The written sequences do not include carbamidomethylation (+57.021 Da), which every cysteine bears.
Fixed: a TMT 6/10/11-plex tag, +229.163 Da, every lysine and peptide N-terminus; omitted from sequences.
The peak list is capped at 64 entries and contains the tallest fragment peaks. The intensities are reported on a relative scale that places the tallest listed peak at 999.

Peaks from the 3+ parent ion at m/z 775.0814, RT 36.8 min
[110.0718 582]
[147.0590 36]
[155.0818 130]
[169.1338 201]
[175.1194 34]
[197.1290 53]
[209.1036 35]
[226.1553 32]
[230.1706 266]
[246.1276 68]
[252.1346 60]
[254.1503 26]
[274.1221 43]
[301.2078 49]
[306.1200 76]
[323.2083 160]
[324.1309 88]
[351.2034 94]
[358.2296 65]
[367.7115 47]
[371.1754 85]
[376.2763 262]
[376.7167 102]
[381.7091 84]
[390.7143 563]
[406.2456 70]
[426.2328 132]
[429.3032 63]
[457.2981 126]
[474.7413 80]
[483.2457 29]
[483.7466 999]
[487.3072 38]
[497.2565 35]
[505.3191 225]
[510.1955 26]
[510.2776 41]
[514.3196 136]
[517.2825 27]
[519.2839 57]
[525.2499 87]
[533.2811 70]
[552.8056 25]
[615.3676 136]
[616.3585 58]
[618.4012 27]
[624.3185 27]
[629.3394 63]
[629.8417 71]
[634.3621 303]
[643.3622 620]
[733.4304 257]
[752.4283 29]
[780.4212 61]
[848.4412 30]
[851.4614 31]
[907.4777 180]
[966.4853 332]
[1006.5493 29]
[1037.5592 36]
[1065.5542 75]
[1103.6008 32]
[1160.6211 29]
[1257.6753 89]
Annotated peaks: 376.2763 y1 +K | 301.2078 b1 +A | 358.2296 b2 +G | 457.2981 b3 +V | 514.3196 b4 +G | 643.3622 b5 +E | 780.4212 b6 +H | 390.7143 b6^2 | 851.4614 b7 +A | 426.2328 b7^2 | 966.4853 b8 +D | 483.7466 b8^2 | 1065.5542 b9 +V | 533.2811 b9^2 | 381.7091 b6-18^2 | 474.7413 b8-18^2 | 429.3032 a3 | 615.3676 a5 | 752.4283 a6 | 1037.5592 a9 | 155.0818 int(PG) | 169.1338 int(VP-28) | 197.1290 int(VP) | 209.1036 int(HA) | 252.1346 int(PGP) | 254.1503 int(VPG) | 306.1200 int(GEH-18) | 324.1309 int(GEH) | 351.2034 int(VPGP) | 110.0718 imm. H | 230.1706 intact tag
Putative IDs:
1. AGVGEHADVPGPVM(+15.99)VE(+14.02)E(+14.02)K, medium, 65%
2. AGVGEHADVP(+15.99)GPVMVE(+14.02)E(+14.02)K, very low, 15%
Measured neutral mass: 2322.222 Da

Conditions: The sample was taken from Mus musculus. The sample: strain: C57BL/6 background; material: tibialis anterior muscle; health: mixed: healthy and Duchenne muscular dystrophy models; multiplexed genotypes: wild type, mdx, mdx52 (3 mice each); fraction: IEF fraction 43. The digestion used trypsin. Setup: Q Exactive, HCD.